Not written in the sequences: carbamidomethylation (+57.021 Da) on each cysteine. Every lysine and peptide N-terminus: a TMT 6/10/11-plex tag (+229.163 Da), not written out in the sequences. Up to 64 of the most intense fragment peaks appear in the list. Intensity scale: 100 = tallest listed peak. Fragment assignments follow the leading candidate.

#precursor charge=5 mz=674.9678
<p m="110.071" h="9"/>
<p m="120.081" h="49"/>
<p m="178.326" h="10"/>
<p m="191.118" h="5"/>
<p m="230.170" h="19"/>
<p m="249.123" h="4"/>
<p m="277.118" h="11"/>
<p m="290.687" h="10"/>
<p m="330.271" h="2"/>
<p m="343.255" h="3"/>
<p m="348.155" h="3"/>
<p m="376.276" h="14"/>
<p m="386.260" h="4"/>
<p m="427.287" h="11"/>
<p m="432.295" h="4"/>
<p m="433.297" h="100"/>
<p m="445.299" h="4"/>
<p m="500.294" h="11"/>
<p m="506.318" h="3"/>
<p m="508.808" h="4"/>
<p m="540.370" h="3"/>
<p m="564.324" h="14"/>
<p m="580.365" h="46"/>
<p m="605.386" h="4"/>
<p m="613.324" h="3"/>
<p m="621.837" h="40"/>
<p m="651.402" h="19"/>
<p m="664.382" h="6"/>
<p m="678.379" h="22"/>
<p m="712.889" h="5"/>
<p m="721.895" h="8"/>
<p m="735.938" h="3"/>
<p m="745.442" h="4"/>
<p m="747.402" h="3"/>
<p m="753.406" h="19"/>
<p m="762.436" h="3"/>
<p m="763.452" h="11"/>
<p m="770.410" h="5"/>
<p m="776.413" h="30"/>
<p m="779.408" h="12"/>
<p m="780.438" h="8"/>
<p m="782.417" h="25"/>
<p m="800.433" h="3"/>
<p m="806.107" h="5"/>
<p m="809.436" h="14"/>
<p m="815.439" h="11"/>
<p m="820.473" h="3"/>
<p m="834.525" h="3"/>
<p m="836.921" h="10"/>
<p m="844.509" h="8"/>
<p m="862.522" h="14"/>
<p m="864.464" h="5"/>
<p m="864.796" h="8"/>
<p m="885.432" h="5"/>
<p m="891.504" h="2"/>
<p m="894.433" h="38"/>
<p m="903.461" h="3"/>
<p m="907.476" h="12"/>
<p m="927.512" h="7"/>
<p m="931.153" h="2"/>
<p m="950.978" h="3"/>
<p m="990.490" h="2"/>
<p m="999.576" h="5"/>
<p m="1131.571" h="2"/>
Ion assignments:
  110.071 imm(H)
  120.081 imm(F)
  230.170 tag ion
  249.123 int. FE-CO
  277.118 int. FE
  290.687 y3++
  343.255 b1+
  348.155 int. FEA
  376.276 y1+
  427.287 int. KS-H2O
  433.297 y2+
  445.299 int. KS
  500.294 b7++
  506.318 b2+
  564.324 b8++
  580.365 y3+
  605.386 b3+
  613.324 b9-NH3++
  621.837 b9++
  651.402 y4+
  678.379 b10++
  712.889 b11-H2O++
  721.895 b11++
  735.938 y9++
  745.442 b5-H2O+
  753.406 b16+++
  762.436 y5-H2O+
  763.452 b5+
  770.410 b12-H2O++
  779.408 b12++
  780.438 y5+
  782.417 b17+++
  815.439 b18+++
  834.525 a6+
  836.921 b13++
  844.509 b6-H2O+
  862.522 b6+
  864.464 b19+++
  864.796 b19+++ iso1
  885.432 b14-H2O++
  894.433 b14++
  907.476 b20+++
  927.512 y6+
  931.153 b21+++
  950.978 b15++
  999.576 b7+
Possible identities:
* IYVASVHQDLSDDDIKSVFEAFGK	very strong, 99%
Chemical formula: C145[13C]12H243N32[15N]3O46 | Calculated monoisotopic mass: 3369.8065 Da | Matched intensity: 86% | Cleavages seen: 22 of 23 | Order taken from the database: A4-S5

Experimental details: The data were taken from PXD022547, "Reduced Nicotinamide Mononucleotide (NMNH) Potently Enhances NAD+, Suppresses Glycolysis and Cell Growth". The analysed material came from Homo sapiens. Conditions of this sample: material: cultured cells. The digestion used trypsin. Precursors were fragmented using HCD; instrument: Orbitrap Fusion Lumos.